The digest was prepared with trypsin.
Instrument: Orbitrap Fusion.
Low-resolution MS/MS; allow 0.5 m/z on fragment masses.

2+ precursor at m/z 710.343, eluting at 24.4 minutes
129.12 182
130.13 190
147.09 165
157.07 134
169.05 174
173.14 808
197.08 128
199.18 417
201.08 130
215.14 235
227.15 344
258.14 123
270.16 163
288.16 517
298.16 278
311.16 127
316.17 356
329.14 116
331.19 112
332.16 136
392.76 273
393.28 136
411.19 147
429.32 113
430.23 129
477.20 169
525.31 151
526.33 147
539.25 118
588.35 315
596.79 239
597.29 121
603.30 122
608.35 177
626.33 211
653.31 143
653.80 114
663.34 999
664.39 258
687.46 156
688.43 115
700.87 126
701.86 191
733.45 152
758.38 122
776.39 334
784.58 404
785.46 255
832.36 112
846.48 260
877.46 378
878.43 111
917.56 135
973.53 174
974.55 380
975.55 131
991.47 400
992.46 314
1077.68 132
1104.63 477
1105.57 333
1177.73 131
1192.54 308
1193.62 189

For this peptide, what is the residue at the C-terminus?
K (lysine).

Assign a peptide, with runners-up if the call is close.
EWLNTIGEENSK
Assignment confidence: 99%

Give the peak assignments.
147.09 [y1], 477.20 [y4], 663.34 [y6], 332.16 [y6^2], 776.39 [y7], 877.46 [y8], 991.47 [y9], 1104.63 [y10], 316.17 [b2], 429.32 [b3], 129.12 [y1-H2O], 130.13 [y1-NH3], 331.19 [y3-NH3], 758.38 [y7-H2O], 973.53 [y9-H2O], 298.16 [b2-H2O], 411.19 [b3-H2O], 525.31 [b4-H2O], 626.33 [b5-H2O], 288.16 [a2], 664.39 [y6 13C], 878.43 [y8 13C], 992.46 [y9 13C], 1105.57 [y10 13C]

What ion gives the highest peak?
The ion observed at m/z 663.34 is y6. It represents the last 6 residues (GEENSK), charge 1+.

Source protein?
DUF2024 domain-containing protein (Nmar_1575, A9A5Z3), residues 38 to 49.

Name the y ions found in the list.
y1, y4, y6, y7, y8, y9 and y10.